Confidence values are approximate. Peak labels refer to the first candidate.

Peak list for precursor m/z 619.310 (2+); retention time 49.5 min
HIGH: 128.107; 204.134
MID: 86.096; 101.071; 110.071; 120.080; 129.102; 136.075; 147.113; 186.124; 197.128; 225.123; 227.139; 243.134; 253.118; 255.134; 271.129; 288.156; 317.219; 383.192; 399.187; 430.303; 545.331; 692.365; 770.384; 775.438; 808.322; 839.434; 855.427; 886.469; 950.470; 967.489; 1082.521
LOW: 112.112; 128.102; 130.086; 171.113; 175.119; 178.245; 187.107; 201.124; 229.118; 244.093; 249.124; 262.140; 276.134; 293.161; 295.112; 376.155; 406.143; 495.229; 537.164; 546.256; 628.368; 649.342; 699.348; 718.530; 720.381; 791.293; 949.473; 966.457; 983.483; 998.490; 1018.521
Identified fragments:
147.11: y1 +K
204.13: y2 +G
317.22: y3 +I
430.30: y4 +L
545.33: y5 +D
692.37: y6 +M(+15.99)
839.43: y7 +F
967.49: y8 +Q
1082.52: y9 +D
271.13: b2 +(+42.01)-LD
399.19: b3 +Q
546.26: b4 +F
808.32: b6 +M(+15.99)D
129.10: y1-H2O
130.09: y1-NH3
186.12: y2-H2O
187.11: y2-NH3
628.37: y6-CH4SO
775.44: y7-CH4SO
949.47: y8-H2O
950.47: y8-NH3
1018.52: y9-CH4SO
253.12: b2-H2O
791.29: b6-NH3
128.11: a1
243.13: a2
171.11: IG internal
201.12: DL-CO internal
229.12: DL internal
244.09: DQ internal
276.13: QF internal
295.11: FM(+15.99) internal
376.16: M(+15.99)DL internal
86.10: Imm-L/I
101.07: Imm-Q
120.08: Imm-F
Best candidate: (+42.01)-LDQFM(+15.99)DLIGK (90%)
Modifications: acetylation on the N-terminus and oxidation on M5 | Chemical formula: C55H88N12O18S | Calculated monoisotopic mass: 1236.6060 Da | Matched intensity: 71% | Bond coverage: 9 of 9 | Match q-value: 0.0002 | Observed mass: 1236.605 Da | Residues whose order the peaks leave open: none

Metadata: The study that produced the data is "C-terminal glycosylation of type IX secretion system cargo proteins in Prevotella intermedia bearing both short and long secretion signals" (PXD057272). This one is from Prevotella intermedia ATCC 25611 = DSM 20706. Conditions of this sample: strain: ATCC 25611; medium: brain-heart infusion and tryptic soy broth with hemin, vitamin K and cysteine; time: 24 h growth. The peptides come from proteins digested with trypsin. What were the spectra measured on? Orbitrap Fusion Lumos.